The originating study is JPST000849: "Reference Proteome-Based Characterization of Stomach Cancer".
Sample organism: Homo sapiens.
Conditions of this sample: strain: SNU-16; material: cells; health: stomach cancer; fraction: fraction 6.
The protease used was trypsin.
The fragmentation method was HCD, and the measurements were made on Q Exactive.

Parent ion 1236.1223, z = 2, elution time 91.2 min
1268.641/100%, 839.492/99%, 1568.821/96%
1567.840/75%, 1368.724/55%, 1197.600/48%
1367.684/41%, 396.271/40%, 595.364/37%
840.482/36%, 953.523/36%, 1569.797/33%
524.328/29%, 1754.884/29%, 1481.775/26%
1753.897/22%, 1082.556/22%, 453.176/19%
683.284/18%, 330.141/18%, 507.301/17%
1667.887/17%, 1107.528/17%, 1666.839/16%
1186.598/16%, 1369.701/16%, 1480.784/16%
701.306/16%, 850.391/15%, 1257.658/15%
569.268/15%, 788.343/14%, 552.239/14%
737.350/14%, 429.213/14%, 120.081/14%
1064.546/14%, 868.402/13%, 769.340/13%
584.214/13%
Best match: VSNGAGTMSVSLVADENPFAQGALK[+8.0142], 0.99
Formula: C99[13C]6H171N27[15N]2O37S | Backbone bonds with an ion: 14 of 24 | From protein: Gelsolin (GSN, P06396) | Position in protein: 303-327 | Neutral mass: 2470.230 Da | Order not shown by the fragments: S2-A5, G6-M8, S9-V10, P18-F19, G22-K25
Ion assignments: y4 396.271, y5 524.328, y6 595.364, y8 839.492, y9 953.523, y10 1082.556, y11 1197.600, y12 1268.641, y13 1367.684, y14 1480.784, y15 1567.840, y17 1753.897, y24^2 1186.598, b5 429.213, y5-NH3 507.301, y10-H2O 1064.546, b7-H2O 569.268, internal SNGA 330.141, immonium F 120.081, y14 iso1 1481.775